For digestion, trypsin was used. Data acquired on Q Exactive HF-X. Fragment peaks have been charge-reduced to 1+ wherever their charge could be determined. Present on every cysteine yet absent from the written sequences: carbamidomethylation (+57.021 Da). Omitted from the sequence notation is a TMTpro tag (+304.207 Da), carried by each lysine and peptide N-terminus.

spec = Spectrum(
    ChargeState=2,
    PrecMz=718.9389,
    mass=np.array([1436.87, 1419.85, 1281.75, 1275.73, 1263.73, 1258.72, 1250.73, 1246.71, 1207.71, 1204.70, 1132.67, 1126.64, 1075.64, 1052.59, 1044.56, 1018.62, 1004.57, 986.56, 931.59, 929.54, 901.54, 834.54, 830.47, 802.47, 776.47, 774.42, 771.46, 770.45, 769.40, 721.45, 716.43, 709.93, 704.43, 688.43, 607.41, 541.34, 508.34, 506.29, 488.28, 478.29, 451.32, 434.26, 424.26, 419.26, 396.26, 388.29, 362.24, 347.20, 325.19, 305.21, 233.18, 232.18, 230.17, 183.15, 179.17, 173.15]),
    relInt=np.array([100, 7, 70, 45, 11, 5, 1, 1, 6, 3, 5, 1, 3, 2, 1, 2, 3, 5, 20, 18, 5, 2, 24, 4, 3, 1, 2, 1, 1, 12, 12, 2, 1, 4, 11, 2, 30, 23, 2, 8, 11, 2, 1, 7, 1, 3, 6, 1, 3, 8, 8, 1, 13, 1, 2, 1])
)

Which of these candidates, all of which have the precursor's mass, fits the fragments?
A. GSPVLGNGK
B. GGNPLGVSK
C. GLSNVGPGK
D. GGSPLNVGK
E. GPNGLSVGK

Answer: D (GGSPLNVGK). Totals of matched b and y ions: 6 for A, 6 for B, 6 for C, 15 for D and 8 for E.

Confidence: 99%
Identified fragments:
451.32 y1 +K
508.34 y2 +G
607.41 y3 +V
721.45 y4 +N
834.54 y5 +L
931.59 y6 +P
1018.62 y7 +S
1075.64 y8 +G
362.24 b1 +G
419.26 b2 +G
506.29 b3 +S
716.43 b5 +PL
830.47 b6 +N
929.54 b7 +V
986.56 b8 +G
704.43 y4-NH3
488.28 b3-H2O
478.29 a3
688.43 a5
802.47 a6
901.54 a7
709.93 prec-H2O²⁺
1436.87 prec
325.19 int(PLN)
424.26 int(PLNV)
305.21 tag ion